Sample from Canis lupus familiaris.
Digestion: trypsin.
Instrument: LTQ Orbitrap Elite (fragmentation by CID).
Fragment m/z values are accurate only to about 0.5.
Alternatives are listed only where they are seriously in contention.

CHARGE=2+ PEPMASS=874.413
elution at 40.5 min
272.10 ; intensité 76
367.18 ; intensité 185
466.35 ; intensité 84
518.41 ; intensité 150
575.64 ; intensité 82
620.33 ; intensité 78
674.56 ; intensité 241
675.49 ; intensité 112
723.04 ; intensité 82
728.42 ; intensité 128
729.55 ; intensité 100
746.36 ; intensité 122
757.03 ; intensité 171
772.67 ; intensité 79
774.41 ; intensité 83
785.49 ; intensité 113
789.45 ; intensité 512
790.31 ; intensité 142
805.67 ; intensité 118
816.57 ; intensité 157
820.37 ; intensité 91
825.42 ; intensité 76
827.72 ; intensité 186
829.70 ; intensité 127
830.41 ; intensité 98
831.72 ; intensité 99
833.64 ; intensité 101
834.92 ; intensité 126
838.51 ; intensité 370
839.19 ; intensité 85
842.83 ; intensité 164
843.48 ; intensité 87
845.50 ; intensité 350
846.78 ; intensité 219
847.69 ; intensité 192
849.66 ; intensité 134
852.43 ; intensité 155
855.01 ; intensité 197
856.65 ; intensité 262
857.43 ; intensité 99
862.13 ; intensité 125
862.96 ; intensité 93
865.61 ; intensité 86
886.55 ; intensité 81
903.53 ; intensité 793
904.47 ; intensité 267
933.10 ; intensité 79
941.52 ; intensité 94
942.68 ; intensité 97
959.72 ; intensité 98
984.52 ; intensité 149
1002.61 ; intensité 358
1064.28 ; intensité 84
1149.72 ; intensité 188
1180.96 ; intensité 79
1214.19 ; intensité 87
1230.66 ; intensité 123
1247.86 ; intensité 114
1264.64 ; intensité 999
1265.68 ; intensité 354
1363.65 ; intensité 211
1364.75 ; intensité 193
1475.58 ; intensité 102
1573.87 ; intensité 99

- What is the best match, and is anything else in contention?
  EAALVDM[Oxidation]VNDGVEDVR
Probability: 99%

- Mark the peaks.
  m/z 1264.64: y11
m/z 903.53: y8
m/z 789.45: y7
m/z 1002.61: y9
m/z 1265.68: y11 iso1
m/z 845.50: b8
m/z 904.47: y8 iso1
m/z 674.56: y6
m/z 1363.65: y12
m/z 1364.75: y12 iso1
m/z 1149.72: y10
m/z 518.41: y4
m/z 790.31: y7 iso1
m/z 728.42: b7-H2O
m/z 1230.66: b12
m/z 746.36: b7
m/z 675.49: y6 iso1
m/z 1573.87: b15
m/z 941.52: b9-H2O
m/z 865.61: prec-H2O++
m/z 466.35: b5-H2O
m/z 774.41: y14++
m/z 575.64: y10++
m/z 272.10: b3